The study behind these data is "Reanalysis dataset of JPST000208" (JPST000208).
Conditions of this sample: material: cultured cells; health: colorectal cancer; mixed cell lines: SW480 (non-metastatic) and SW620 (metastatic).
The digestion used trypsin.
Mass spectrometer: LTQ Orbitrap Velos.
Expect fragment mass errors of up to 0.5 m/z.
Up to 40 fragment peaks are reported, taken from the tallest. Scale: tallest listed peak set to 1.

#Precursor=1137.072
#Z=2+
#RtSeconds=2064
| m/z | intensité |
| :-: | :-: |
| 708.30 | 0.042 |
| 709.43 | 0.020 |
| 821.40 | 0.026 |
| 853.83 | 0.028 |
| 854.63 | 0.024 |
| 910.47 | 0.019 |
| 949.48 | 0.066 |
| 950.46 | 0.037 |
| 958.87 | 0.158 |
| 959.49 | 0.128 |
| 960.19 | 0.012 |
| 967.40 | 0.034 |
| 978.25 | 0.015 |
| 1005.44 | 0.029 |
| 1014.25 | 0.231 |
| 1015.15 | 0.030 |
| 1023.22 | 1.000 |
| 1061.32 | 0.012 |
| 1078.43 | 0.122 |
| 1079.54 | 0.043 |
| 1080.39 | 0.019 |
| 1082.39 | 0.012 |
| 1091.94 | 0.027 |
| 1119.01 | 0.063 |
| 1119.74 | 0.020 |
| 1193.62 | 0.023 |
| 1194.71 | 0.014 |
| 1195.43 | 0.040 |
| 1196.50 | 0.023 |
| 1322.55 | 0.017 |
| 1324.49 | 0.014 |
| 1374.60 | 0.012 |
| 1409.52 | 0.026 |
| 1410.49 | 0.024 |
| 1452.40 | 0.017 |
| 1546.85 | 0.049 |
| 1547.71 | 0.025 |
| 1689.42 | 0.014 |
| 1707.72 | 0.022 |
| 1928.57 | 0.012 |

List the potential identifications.
IDKPLC(cam)HSEDEKLSFEAVR
Est. probability: 0.99

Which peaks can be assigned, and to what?
ion	m/z
y6	708.30
y7	821.40
y14++	853.83
y8	949.48
y8 isotope	950.46
y16++	958.87
y17-H2O++	1014.25
y17++	1023.22
y9	1078.43
y9 isotope	1079.54
y10	1193.62
y10 isotope	1194.71
b10	1195.43
b10 isotope	1196.50
b11	1324.49
y12	1409.52
y12 isotope	1410.49
y13	1546.85

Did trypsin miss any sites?
Missed cleavages: 1; C-terminal to K12.